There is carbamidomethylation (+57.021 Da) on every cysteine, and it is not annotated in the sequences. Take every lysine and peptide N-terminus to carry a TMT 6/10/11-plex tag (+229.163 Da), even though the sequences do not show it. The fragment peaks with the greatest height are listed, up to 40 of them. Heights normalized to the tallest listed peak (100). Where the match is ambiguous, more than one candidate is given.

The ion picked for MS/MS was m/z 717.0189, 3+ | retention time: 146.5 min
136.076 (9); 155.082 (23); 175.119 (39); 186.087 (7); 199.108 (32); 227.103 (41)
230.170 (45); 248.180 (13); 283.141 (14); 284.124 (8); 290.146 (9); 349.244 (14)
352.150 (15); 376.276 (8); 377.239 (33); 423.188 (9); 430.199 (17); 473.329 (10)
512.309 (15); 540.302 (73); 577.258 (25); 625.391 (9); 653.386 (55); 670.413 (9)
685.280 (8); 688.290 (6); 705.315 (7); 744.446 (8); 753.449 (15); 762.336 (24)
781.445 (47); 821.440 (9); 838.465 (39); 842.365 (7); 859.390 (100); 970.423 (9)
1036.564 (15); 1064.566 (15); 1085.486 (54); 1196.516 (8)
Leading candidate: FYLQGPEPEPGQGTEDR
Confidence: 0.99
Formula: C92[13C]4H142N23[15N]O32; Calculated mass: 2148.0327 Da; Share of listed intensity explained: 91%; Bond coverage: 12 of 16; Protein: Laminin subunit alpha-5 (LAMA5, O15230); Measured neutral mass: 2148.035 Da; Residues the ladder does not order: P6-E7, P8-E9, G13-E15
Fragment assignments: immonium Y at 136.08; int(GP) at 155.08; y1 at 175.12; int(QG) at 186.09; int(PE-CO) at 199.11; int(PE) at 227.10; whole tag at 230.17; int(QGP) at 283.14; int(GPE) at 284.12; y2 at 290.15; a1 at 349.24; b1 at 377.24; y8++ at 430.20; a2 at 512.31; b2 at 540.30; y5 at 577.26; a3 at 625.39; b3 at 653.39; y6-NH3 at 688.29; y6 at 705.32; a4 at 753.45; y7 at 762.34; b4 at 781.45; b5-NH3 at 821.44; b5 at 838.47; y8-NH3 at 842.37; y8 at 859.39; y9-H2O at 970.42; a7 at 1036.56; b7 at 1064.57; y10 at 1085.49; y11-H2O at 1196.52

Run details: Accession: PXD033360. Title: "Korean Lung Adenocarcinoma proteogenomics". The material is from Homo sapiens. Protease used: trypsin. MS instrument: Q Exactive | fragmentation: HCD.